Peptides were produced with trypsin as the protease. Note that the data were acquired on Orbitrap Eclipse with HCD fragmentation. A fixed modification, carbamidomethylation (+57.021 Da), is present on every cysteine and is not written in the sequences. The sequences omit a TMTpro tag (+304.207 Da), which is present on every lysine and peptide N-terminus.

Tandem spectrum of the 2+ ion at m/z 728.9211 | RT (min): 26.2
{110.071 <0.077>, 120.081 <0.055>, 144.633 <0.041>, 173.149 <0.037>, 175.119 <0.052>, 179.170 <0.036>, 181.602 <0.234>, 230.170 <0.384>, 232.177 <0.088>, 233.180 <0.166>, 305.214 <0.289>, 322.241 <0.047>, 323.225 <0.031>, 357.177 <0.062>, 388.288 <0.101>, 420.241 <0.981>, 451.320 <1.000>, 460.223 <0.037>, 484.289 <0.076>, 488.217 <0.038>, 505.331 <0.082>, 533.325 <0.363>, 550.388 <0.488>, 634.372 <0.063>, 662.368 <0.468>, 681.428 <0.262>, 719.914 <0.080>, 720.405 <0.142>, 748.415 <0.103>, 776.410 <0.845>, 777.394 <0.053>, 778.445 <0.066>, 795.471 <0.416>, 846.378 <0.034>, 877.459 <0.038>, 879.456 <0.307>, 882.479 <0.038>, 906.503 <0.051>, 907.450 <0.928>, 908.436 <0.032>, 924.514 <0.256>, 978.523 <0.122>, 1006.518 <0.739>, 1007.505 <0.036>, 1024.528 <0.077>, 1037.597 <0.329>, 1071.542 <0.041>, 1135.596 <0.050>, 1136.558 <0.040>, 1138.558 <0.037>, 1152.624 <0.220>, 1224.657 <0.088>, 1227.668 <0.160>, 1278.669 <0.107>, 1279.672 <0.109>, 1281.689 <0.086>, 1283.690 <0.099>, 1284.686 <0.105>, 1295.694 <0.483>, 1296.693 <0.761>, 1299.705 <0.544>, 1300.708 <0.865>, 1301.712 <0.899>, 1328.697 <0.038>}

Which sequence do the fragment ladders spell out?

The neutral mass calculated from the precursor m/z 728.9211 and charge 2+ is 1455.828 Da.

y ladder (C-terminus first), start = water + proton (19.018):
y1 451.320: +432.302 = K(+304.21)
y2 550.388: +99.068 = V
y3 681.428: +131.040 = M
y4 795.471: +114.043 = N
y5 924.514: +129.043 = E
y6 1037.597: +113.083 = L/I
MH+ minus the last y ion: 419.24 = D with the terminal +304.21

Reading from the N-terminal end, the b series starts at a proton (1.007):
b1 420.241: +419.234 = D with the terminal +304.21
b2 533.325: +113.084 = L/I
b3 662.368: +129.043 = E
b4 776.410: +114.042 = N
b5 907.450: +131.040 = M
b6 1006.518: +99.068 = V
Gap between the last b ion and the whole peptide (MH+, less water): 432.31 = K(+304.21)

The peptide that matches is DIENMVK, with a calculated mass of 1455.825 Da. Note that the steps do not separate L from I.

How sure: 0.99
Annotation:
whole tag	305.214
internal IEN	357.177
b1	420.241
y1	451.320
internal IENM	488.217
a2	505.331
b2	533.325
y2	550.388
a3	634.372
b3	662.368
y3	681.428
prec-H2O^2	719.914
prec-NH3^2	720.405
a4	748.415
b4	776.410
y4-NH3	778.445
y4	795.471
a5	879.456
y5-H2O	906.503
b5	907.450
y5	924.514
a6	978.523
b6	1006.518
y6	1037.597